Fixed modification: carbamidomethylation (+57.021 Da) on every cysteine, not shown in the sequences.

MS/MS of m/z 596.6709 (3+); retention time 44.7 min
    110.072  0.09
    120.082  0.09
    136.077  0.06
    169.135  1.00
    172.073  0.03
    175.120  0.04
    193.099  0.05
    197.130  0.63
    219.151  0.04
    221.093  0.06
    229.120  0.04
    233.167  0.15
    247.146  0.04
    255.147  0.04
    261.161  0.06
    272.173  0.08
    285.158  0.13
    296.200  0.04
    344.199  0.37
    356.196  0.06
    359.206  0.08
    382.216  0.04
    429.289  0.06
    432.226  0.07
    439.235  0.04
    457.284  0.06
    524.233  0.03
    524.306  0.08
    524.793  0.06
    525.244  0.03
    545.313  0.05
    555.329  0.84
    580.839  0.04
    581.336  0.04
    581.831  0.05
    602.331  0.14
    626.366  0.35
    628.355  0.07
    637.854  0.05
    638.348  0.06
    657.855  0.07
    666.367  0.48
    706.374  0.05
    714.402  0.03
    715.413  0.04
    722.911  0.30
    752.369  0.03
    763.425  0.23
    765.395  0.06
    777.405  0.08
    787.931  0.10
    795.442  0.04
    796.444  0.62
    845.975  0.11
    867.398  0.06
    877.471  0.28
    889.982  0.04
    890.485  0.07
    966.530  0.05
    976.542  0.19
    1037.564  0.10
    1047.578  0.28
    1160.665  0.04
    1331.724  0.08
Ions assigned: immonium H = 110.072 | immonium F = 120.082 | a2 = 169.135 | int(GN) = 172.073 | y1 = 175.120 | b2 = 197.130 | int(VF-CO) = 219.151 | int(FI-CO) = 233.167 | int(VF) = 247.146 | y2-NH3 = 255.147 | int(FI) = 261.161 | y2 = 272.173 | int(IGN) = 285.158 | b3 = 344.199 | int(GNIA) = 356.196 | y3 = 359.206 | y7++ = 382.216 | a4 = 429.289 | int(FIGN) = 432.226 | y8++ = 439.235 | b4 = 457.284 | y5 = 555.329 | y11++ = 580.839 | y11++ isotope = 581.336 | b11++ = 581.831 | y6 = 626.366 | b6 = 628.355 | y12++ = 637.854 | y13-NH3++ = 657.855 | y13++ = 666.367 | y14-NH3++ = 714.402 | b14++ = 715.413 | y14++ = 722.911 | y7 = 763.425 | y15-NH3++ = 787.931 | b8-NH3 = 795.442 | y15++ = 796.444 | y16++ = 845.975 | y8 = 877.471 | y9 = 976.542 | y10 = 1047.578 | y11 = 1160.665 | y13 = 1331.724
Peptide call: PVFIGNIAVNHAPVSPR [firm, 99%]
Chemical formula: C82H130N24O21
Calculated monoisotopic mass: 1786.9842 Da
Source protein: Arrestin domain-containing protein 1 (ARRDC1, Q8N5I2)
Taxon: Homo sapiens

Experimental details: Sample source (organism): Homo sapiens. Fragmentation used: HCD.